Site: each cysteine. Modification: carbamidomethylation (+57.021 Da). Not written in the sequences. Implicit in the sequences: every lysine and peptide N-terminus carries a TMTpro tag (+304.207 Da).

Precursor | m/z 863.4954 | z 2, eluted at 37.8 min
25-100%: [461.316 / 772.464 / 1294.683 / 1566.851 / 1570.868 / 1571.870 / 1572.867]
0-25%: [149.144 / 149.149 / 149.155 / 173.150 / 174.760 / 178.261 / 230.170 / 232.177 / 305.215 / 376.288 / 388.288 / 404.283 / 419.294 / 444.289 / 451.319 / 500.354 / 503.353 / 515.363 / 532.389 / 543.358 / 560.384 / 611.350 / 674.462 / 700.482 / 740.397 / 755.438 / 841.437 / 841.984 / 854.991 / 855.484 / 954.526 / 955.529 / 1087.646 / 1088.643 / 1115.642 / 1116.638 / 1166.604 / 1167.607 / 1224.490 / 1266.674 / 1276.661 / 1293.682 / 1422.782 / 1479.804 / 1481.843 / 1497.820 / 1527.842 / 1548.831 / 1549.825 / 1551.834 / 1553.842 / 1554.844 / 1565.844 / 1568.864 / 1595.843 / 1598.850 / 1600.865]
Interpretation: RVPDITECK (confidence 99%)
Mods: only the fixed ones; Error: +1.3 ppm; Bond coverage: 7 of 8; Protein match: NADH dehydrogenase [ubiquinone] 1 beta subcomplex subunit 10 (Ndufb10, Q9DCS9); Location: 70-78; Taxon: Mus musculus; Neutral mass: 1724.976 Da; Residues whose order the peaks leave open: P3-D4
Assigned peaks:
- y1, 451.32
- y2, 611.35
- y3, 740.40
- y4, 841.44
- y5, 954.53
- y7, 1166.60
- b1, 461.32
- b2, 560.38
- b4, 772.46
- b7, 1115.64
- b2-NH3, 543.36
- b4-NH3, 755.44
- a2, 532.39
- a7, 1087.65
- prec-NH3^2, 854.99
- whole tag, 305.22
- y5 isotope, 955.53

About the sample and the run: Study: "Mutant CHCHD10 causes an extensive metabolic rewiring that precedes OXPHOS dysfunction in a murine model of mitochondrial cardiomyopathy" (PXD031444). organism=Mus musculus. Sample details: material: heart. Proteolytic enzyme: trypsin. Instrument = Orbitrap Fusion Lumos; fragmentation = HCD.